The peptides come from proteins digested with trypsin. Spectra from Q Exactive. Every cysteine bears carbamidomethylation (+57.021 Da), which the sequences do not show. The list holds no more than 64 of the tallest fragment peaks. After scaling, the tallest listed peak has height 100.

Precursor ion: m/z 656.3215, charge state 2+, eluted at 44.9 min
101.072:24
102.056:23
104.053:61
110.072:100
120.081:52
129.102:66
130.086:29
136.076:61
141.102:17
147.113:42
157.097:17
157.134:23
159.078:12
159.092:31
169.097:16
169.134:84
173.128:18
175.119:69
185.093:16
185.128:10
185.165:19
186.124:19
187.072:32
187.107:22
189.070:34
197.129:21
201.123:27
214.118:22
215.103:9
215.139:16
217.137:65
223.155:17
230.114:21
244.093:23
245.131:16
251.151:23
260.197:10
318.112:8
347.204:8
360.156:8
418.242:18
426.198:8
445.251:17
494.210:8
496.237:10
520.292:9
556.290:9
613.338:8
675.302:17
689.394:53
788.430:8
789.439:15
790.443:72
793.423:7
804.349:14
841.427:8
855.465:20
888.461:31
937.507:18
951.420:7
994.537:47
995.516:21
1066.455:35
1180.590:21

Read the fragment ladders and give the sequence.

A precursor at m/z 656.3215 with charge 2+ means a neutral mass of 1310.628 Da.

Starting from water plus a proton (19.018), the y series reads from the C-terminus:
y1 175.119: +156.101 = R
y3 347.204: +172.085 = possibly A + T (order not shown)
y4 418.242: +71.038 = A
y 689.394: +271.152 = an open gap
y 790.443: +101.049 = T
y 937.507: +147.064 = F
y 994.537: +57.030 = G
y 1180.590: +186.053 = possibly A + D, or E + G (order not shown)
Subtracting the last y ion from MH+: 131.05 = M

With a proton (1.007) as the starting point, the b ladder from the N-terminus reads:
b2 189.070: +188.063 = possibly G + M, or S + T (order not shown)
b3 318.112: +129.042 = E

b 189.070 plus y 1180.590 differs from the neutral mass plus two protons by 57.02 = G

These singly charged ions give only part of the sequence: MGEGFT[271.152]A[172.085]R.

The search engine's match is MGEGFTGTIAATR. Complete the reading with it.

271.152 Da is GTI, whose residues add up to 271.153.
172.085 Da is AT, whose residues add up to 172.085.
Its calculated mass is 1310.629 Da, and the precursor gives 1310.628.

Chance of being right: 99%
Peak annotations: 102.06 immonium E; 104.05 immonium M; 120.08 immonium F; 175.12 y1; 189.07 b2; 244.09 internal GEG; 318.11 b3; 347.20 y3; 418.24 y4; 689.39 y7; 790.44 y8; 937.51 y9; 994.54 y10; 1180.59 y12